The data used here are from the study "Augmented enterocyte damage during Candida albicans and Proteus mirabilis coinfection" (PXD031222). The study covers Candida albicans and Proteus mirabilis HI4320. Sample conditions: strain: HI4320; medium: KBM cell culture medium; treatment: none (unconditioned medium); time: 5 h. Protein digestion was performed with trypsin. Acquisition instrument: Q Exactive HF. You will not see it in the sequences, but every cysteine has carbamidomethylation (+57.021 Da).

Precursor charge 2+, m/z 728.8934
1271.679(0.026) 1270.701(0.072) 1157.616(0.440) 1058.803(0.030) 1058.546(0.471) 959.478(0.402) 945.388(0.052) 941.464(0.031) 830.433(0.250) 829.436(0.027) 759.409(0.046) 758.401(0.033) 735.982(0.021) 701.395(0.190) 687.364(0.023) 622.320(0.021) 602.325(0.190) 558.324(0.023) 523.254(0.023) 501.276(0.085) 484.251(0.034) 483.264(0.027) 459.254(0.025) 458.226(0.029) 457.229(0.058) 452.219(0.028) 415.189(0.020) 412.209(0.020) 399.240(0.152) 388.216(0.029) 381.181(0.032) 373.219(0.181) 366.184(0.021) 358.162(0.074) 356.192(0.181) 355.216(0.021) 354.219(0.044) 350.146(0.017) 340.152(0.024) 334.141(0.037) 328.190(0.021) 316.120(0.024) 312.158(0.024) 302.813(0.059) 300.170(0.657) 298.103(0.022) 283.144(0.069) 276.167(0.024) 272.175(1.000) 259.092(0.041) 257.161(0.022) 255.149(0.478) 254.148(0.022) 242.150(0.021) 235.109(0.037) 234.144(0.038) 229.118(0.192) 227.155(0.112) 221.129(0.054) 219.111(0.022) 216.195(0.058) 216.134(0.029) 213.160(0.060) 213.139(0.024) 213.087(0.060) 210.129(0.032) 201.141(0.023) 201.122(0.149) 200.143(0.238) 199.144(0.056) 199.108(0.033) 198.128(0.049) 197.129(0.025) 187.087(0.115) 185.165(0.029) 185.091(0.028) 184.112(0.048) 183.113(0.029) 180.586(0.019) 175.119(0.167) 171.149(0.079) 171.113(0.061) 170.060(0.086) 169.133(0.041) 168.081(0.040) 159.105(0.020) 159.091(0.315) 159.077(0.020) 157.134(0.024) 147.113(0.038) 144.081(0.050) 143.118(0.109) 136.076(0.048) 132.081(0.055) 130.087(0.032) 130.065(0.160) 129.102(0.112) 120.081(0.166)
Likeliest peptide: WLVVEEVTQPTR, 99%
Mods: none
Chemical formula: C66H105N17O20
Calculated mass: 1455.7722 Da
Species: Proteus mirabilis
Residues whose order the peaks leave open: none
Identified fragments: 175.119 y1+, 276.167 y2+, 373.219 y3+, 501.276 y4+, 602.325 y5+, 701.395 y6+, 830.433 y7+, 959.478 y8+, 1058.546 y9+, 1157.616 y10+, 1270.701 y11+, 300.170 b2+, 399.240 b3+, 356.192 y3-NH3+, 483.264 y4-H2O+, 484.251 y4-NH3+, 941.464 y8-H2O+, 272.175 a2+, 171.113 int PT-CO, 171.149 int VV-CO, 183.113 int VT-H2O, 185.165 int LV-CO, 199.108 int PT, 199.144 int VV, 201.122 int VT, 213.160 int LV, 259.092 int EE, 340.152 int VEE-H2O, 358.162 int VEE, 457.229 int VVEE, 458.226 int EVTQ, 159.091 imm W
Probable second peptide in the scan: VEADFAAEVAAM(ox)SK, charge 2, m/z 727.84; its peaks: 147.113 y1+, 229.118 b2+, 234.144 y2+, 381.181 y3+, 452.219 y4+, 523.254 y5+, 622.320 y6+